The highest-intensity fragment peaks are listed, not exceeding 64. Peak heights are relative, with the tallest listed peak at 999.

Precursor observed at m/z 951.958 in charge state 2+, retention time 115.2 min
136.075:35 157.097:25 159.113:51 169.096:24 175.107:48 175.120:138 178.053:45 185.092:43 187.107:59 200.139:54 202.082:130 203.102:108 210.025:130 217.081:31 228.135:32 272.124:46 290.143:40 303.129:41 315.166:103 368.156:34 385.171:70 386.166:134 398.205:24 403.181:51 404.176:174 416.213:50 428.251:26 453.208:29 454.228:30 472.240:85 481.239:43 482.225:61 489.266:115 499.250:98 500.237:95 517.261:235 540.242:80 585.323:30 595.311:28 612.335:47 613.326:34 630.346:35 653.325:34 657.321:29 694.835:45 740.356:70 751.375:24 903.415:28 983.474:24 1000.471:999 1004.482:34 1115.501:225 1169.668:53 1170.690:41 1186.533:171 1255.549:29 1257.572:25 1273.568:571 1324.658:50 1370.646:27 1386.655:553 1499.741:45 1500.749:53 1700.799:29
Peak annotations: 175.120: y1+ +R | 290.143: y2+ +D | 453.208: y3+ +Y | 540.242: y4+ +S | 653.325: y5+ +L | 740.356: y6+ +S | 903.415: y7+ +Y | 1000.471: y8+ +P | 1115.501: y9+ +D | 1186.533: y10+ +A | 1273.568: y11+ +S | 1386.655: y12+ +L | 1499.741: y13+ +I | 1700.799: y15+ +SN | 203.102: b2+ +TT | 404.176: b4+ +SN | 517.261: b5+ +I | 630.346: b6+ +L | 1255.549: y11-H2O+ | 185.092: b2-H2O+ | 272.124: b3-H2O+ | 386.166: b4-H2O+ | 499.250: b5-H2O+ | 500.237: b5-NH3+ | 612.335: b6-H2O+ | 613.326: b6-NH3+ | 983.474: b10-NH3+ | 175.107: a2+ | 489.266: a5+ | 200.139: internal NI-CO | 202.082: internal SN | 228.135: internal NI | 303.129: internal TSN | 315.166: internal SNI | 416.213: internal TSNI | 428.251: internal SNIL | 136.075: Imm-Y | 1500.749: y13+ iso1
Leading candidate: TTSNILSADPYSLSYDR [very high, 99%]
Theoretical neutral mass: 1901.9007 Da
Measured neutral mass: 1901.901 Da
Stretches of unproven order: S3-N4

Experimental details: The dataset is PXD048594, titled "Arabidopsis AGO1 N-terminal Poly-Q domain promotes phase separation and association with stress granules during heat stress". Species of origin: Arabidopsis thaliana. The sample: material: seedlings, GFP immunoprecipitate. Digested with trypsin. For these measurements the instrument was Q Exactive Plus.